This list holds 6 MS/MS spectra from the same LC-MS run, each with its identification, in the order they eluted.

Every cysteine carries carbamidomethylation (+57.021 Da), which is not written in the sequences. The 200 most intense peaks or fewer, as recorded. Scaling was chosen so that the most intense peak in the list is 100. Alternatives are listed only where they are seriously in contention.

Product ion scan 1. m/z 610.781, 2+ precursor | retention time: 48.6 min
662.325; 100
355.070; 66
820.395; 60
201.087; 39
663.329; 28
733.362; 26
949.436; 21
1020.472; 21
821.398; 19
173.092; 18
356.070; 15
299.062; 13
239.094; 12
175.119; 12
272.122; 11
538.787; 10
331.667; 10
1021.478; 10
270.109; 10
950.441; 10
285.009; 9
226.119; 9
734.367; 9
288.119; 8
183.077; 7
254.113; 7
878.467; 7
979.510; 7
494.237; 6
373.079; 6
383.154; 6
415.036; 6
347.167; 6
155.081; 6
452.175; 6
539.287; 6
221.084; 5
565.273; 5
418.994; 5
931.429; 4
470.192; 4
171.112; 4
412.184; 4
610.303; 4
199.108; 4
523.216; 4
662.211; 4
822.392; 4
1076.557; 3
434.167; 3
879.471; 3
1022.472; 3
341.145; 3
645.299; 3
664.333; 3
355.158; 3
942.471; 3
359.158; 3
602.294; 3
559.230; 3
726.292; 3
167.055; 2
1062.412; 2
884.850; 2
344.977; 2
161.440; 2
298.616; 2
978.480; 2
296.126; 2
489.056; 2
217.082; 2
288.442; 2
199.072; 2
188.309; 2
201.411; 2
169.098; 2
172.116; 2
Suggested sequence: EAAESAPAFGDR - very high, 99%
Formula: C51H77N15O20
Calculated mass: 1219.5469 Da
Protein match: Delta-aminolevulinic acid dehydratase (hemB, O67876)
Position in protein: 209-220
Measured neutral mass: 1219.547 Da
Residues whose order the peaks leave open: E1-A2, G10-D11
Peaks accounted for: {"662.325": "y6", "820.395": "y8", "201.087": "b2", "663.329": "y6 isotope", "733.362": "y7", "949.436": "y9", "1020.472": "y10", "821.398": "y8 isotope", "173.092": "a2", "175.119": "y1", "272.122": "b3", "331.667": "y6^2", "1021.478": "y10 isotope", "270.109": "internal AES-H2O", "950.441": "y9 isotope", "734.367": "y7 isotope", "288.119": "internal AES", "183.077": "b2-H2O", "254.113": "b3-H2O", "494.237": "y4", "383.154": "b4-H2O", "347.167": "y3", "565.273": "y5", "470.192": "b5-H2O", "645.299": "y6-NH3", "664.333": "y6 2nd isotope", "359.158": "internal AAES", "559.230": "b6", "217.082": "internal ES", "199.072": "internal ES-H2O", "169.098": "internal AP"}

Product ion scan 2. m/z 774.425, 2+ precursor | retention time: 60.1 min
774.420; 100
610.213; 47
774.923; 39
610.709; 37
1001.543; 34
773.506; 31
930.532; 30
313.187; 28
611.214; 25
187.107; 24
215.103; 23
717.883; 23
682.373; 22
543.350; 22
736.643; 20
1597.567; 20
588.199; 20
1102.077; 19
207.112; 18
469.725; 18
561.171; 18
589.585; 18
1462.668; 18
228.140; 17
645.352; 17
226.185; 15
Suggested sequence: IAQAYAGKEDQLIK - high, 90%
Formula: C69H114N18O22
Calculated mass: 1546.8355 Da
Protein match: Cytochrome c552 (cycB2, O67504)
Position in protein: 47-60
Measured neutral mass: 1546.835 Da
Residues whose order the peaks leave open: A4-Y5, G7-K14
Peaks accounted for: {"774.420": "precursor^2", "774.923": "precursor^2 isotope", "1001.543": "y9", "930.532": "y8", "313.187": "b3", "717.883": "y13^2", "682.373": "y12^2"}

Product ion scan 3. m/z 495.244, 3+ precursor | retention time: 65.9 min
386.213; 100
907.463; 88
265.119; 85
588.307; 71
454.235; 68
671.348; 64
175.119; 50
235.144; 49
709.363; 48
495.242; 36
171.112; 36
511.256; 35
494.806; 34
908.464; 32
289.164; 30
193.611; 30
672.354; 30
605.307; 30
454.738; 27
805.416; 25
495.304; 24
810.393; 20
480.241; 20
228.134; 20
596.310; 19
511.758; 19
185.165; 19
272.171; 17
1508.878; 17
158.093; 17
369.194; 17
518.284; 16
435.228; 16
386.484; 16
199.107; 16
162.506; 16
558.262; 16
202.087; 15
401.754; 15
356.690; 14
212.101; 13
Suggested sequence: YEGLNPTGSFKDR - high, 90%
Formula: C65H98N18O22
Calculated mass: 1482.7103 Da
Measured neutral mass: 1482.710 Da
Residues whose order the peaks leave open: Y1-E2, G3-L4, P6-T7, G8-D12
Peaks accounted for: {"907.463": "y8", "265.119": "a2", "454.235": "y8^2", "175.119": "y1", "709.363": "y6", "495.242": "precursor^3", "511.256": "y9^2", "908.464": "y8 isotope", "454.738": "y8^2 isotope", "596.310": "y11^2", "511.758": "y9^2 isotope", "158.093": "y1-NH3"}

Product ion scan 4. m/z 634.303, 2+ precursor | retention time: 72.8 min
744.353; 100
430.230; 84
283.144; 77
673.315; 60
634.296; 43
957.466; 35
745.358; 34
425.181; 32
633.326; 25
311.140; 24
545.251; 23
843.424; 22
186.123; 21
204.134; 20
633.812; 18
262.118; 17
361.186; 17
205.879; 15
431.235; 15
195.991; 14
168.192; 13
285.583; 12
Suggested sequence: YFNVAGADPEGK - very high, 99%
Formula: C57H82N14O19
Calculated mass: 1266.5881 Da
Protein match: UDP-glucose 4-epimerase (galE, O67164)
Position in protein: 169-180
Measured neutral mass: 1266.591 Da
Residues whose order the peaks leave open: Y1-F2, G6-D8, P9-E10, G11-K12
Peaks accounted for: {"744.353": "y8", "430.230": "y4", "283.144": "a2", "673.315": "y7", "957.466": "y10", "745.358": "y8 isotope", "425.181": "b3", "311.140": "b2", "843.424": "y9", "186.123": "y2-H2O", "204.134": "y2", "262.118": "internal FN", "361.186": "internal FNV", "431.235": "y4 isotope"}

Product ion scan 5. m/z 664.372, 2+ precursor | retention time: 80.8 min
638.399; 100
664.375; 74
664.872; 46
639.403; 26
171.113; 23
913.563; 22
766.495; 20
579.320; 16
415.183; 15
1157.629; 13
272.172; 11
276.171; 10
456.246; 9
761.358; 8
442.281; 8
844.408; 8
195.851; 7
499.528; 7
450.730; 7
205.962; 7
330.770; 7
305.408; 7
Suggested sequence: AVEDFKPVGLPR - very high, 99%
Formula: C61H98N16O17
Calculated mass: 1326.7296 Da
Protein match: D-lactate dehydrogenase (dld1, O67645)
Position in protein: 283-294
Measured neutral mass: 1326.729 Da
Residues whose order the peaks leave open: A1-V2, E3-D4, P7-V8, G9-L10, P11-R12
Peaks accounted for: {"638.399": "y6", "664.375": "precursor^2", "664.872": "precursor^2 isotope", "639.403": "y6 isotope", "171.113": "b2", "913.563": "y8", "766.495": "y7", "579.320": "y10^2", "415.183": "b4", "1157.629": "y10", "272.172": "y2", "276.171": "internal FK", "442.281": "y4"}

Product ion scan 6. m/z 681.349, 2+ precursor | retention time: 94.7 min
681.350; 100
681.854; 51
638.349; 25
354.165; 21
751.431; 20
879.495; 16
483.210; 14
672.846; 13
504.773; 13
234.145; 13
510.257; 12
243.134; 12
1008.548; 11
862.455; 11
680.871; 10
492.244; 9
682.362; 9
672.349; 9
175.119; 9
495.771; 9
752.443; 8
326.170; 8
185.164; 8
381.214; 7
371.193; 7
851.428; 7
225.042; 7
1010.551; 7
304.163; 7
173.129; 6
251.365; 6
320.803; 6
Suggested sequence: (pyro)-QEIEQIKEFSK - very high, 99%
Formula: C61H96N14O21
Calculated mass: 1360.6874 Da
Protein match: 4-hydroxy-tetrahydrodipicolinate reductase (dapB, O67061)
Position in protein: 107-117
Measured neutral mass: 1360.683 Da
Residues whose order the peaks leave open: Q1-I3, S10-K11
Peaks accounted for: {"681.350": "precursor^2", "681.854": "precursor^2 isotope", "638.349": "y5", "354.165": "b3", "751.431": "y6", "879.495": "y7", "483.210": "b4", "672.846": "precursor-NH3^2", "504.773": "y8^2", "234.145": "y2", "510.257": "y4", "243.134": "internal EI", "1008.548": "y8", "492.244": "y4-H2O", "672.349": "precursor-H2O^2", "495.771": "y8-H2O^2", "326.170": "a3", "381.214": "y3", "371.193": "internal IEQ"}

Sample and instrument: The sample derives from Aquifex aeolicus. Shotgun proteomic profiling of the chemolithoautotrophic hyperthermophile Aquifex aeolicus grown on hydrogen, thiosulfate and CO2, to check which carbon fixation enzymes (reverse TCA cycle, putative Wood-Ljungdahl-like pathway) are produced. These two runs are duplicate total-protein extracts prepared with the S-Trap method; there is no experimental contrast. Sample conditions: strain: VF5; material: cells; medium: SME mineral medium with H2/CO2 and thiosulfate; time: late exponential phase; extract: soluble fraction. Proteins were digested with trypsin. Data were collected with HCD fragmentation on Q Exactive.